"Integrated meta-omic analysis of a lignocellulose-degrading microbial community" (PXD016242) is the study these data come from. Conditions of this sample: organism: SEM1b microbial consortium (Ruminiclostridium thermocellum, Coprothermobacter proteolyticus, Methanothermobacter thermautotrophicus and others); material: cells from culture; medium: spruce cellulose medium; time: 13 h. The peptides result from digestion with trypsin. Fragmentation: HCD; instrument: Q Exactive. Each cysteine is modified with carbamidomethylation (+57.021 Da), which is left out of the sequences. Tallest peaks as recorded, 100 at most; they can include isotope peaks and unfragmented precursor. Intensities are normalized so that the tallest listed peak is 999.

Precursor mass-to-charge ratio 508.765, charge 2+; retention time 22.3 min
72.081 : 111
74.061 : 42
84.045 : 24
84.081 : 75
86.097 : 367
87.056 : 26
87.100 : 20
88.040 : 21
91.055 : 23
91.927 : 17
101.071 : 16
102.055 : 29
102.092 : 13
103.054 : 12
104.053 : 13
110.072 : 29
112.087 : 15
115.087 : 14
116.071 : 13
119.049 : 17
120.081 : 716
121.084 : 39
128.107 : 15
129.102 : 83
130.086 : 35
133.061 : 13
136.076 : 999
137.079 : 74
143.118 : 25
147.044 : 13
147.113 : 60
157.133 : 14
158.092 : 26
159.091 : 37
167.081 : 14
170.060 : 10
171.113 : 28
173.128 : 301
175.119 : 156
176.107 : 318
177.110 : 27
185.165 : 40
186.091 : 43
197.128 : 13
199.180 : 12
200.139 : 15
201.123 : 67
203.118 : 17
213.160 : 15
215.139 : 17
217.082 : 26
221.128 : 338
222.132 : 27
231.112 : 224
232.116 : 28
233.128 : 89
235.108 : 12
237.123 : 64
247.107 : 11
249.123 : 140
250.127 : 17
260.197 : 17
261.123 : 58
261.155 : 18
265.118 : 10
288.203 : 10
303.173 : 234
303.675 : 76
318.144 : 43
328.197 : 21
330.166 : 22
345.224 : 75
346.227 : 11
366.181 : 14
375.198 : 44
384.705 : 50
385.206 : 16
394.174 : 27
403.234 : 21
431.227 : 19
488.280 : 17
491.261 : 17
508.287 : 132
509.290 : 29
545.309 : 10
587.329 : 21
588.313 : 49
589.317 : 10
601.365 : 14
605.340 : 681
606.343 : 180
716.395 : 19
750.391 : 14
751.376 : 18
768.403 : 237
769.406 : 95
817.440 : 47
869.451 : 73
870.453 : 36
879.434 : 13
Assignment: FTYPYGIR
Posterior probability: 0.99
PTMs: none
Chemical formula: C50H69N11O12
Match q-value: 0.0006
Assignments: 175.119 y1, 288.203 y2, 345.224 y3, 605.340 y5, 303.173 y5(2+), 768.403 y6, 384.705 y6(2+), 869.451 y7, 249.123 b2, 158.092 y1-17, 328.197 y3-17, 491.261 y4-17, 588.313 y5-17, 751.376 y6-17, 231.112 b2-18, 394.174 b3-18, 221.128 a2, 143.118 internal GI-28, 171.113 internal GI, 233.128 internal YP-28, 237.123 internal TY-28, 247.107 internal TY-18, 261.123 internal YP, 265.118 internal TY, 318.144 internal PYG, 431.227 internal PYGI, 74.061 imm. T, 86.097 imm. L/I, 112.087 imm. R-17, 120.081 imm. F, 136.076 imm. Y, 87.100 imm. L/I isotope, 121.084 imm. F isotope, 137.079 imm. Y isotope, 222.132 a2 isotope, 232.116 b2-18 isotope, 250.127 b2 isotope, 303.675 y5(2+) isotope, 346.227 y3 isotope, 385.206 y6(2+) isotope, 589.317 y5-17 isotope, 606.343 y5 isotope, 769.406 y6 isotope, 870.453 y7 isotope